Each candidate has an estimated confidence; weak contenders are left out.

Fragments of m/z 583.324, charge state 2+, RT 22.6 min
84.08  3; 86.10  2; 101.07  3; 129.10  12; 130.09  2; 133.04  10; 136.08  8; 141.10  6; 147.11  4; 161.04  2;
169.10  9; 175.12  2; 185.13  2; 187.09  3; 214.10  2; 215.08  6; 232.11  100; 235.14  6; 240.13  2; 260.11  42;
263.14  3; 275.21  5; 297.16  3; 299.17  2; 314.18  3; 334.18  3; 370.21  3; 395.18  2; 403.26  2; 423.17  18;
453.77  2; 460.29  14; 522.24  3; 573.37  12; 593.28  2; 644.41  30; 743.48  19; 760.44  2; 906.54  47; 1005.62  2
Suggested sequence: C[Carbamidomethyl]VYVAIGQKK, 99%
Molecular formula: C52H88N14O14S | Theoretical neutral mass: 1164.6325 Da | Share of listed intensity explained: 91% | Bonds covered: 9 of 9 | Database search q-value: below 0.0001 | Protein match: ATP synthase subunit alpha (atpA, Q0RDB2) | Observed mass: 1164.633 Da
Interpreted peaks:
m/z 147.11: y1
m/z 275.21: y2
m/z 403.26: y3
m/z 460.29: y4
m/z 573.37: y5
m/z 644.41: y6
m/z 743.48: y7
m/z 906.54: y8
m/z 453.77: y8++
m/z 1005.62: y9
m/z 260.11: b2
m/z 423.17: b3
m/z 522.24: b4
m/z 593.28: b5
m/z 129.10: y1-H2O
m/z 130.09: y1-NH3
m/z 133.04: a1
m/z 232.11: a2
m/z 395.18: a3
m/z 185.13: internal-AI
m/z 235.14: internal-VY-CO
m/z 263.14: internal-VY
m/z 299.17: internal-IGQ
m/z 314.18: internal-GQK
m/z 334.18: internal-YVA
m/z 370.21: internal-AIGQ
m/z 84.08: imm K-NH3
m/z 86.10: imm L/I
m/z 101.07: imm Q
m/z 136.08: imm Y

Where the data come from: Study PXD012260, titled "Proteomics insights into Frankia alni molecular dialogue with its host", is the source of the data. Sample species: Frankia alni ACN14a. Sample details: strain: ACN14a. Digest: trypsin. The measurements were made on Q Exactive.